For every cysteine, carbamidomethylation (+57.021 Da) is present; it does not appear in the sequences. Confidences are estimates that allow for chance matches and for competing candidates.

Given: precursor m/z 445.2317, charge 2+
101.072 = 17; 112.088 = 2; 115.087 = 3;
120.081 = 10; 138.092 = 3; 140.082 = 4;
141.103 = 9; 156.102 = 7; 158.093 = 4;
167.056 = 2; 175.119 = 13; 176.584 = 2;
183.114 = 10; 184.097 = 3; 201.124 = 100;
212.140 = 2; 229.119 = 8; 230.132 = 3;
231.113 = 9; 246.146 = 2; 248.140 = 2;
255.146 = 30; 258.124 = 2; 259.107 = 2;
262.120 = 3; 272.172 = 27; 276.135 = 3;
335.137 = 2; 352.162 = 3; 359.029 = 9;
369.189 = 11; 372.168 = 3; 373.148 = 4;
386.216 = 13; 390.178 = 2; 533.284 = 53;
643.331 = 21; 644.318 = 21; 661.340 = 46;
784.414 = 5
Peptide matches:
1. DLQFNPR [99%]
Monoisotopic mass: 888.4454 Da; Error: +3.9 ppm; Intensity explained: 77%; Backbone bonds with an ion: 5 of 6; Protein match: Chaperone protein HtpG (htpG, A0AA87NRT2); Residues: 55-61; Precursor neutral mass: 888.449 Da
Fragment matches:
101.072 = 17 (imm. Q); 112.088 = 2 (imm. R-NH3); 115.087 = 3 (none);
120.081 = 10 (imm. F); 138.092 = 3 (none); 140.082 = 4 (none);
141.103 = 9 (none); 156.102 = 7 (none); 158.093 = 4 (y1-NH3);
167.056 = 2 (none); 175.119 = 13 (y1); 176.584 = 2 (none);
183.114 = 10 (none); 184.097 = 3 (none); 201.124 = 100 (a2);
212.140 = 2 (none); 229.119 = 8 (b2); 230.132 = 3 (none);
231.113 = 9 (none); 246.146 = 2 (none); 248.140 = 2 (internal QF-CO);
255.146 = 30 (y2-NH3); 258.124 = 2 (none); 259.107 = 2 (none);
262.120 = 3 (internal FN); 272.172 = 27 (y2); 276.135 = 3 (internal QF);
335.137 = 2 (none); 352.162 = 3 (none); 359.029 = 9 (none);
369.189 = 11 (y3-NH3); 372.168 = 3 (none); 373.148 = 4 (none);
386.216 = 13 (y3); 390.178 = 2 (internal QFN); 533.284 = 53 (y4);
643.331 = 21 (none); 644.318 = 21 (y5-NH3); 661.340 = 46 (y5);
784.414 = 5 (none)

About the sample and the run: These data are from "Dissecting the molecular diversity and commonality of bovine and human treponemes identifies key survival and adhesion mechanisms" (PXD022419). Conditions of this sample: material: cell pellet. The enzyme used for digestion was trypsin. Data acquired on Q Exactive.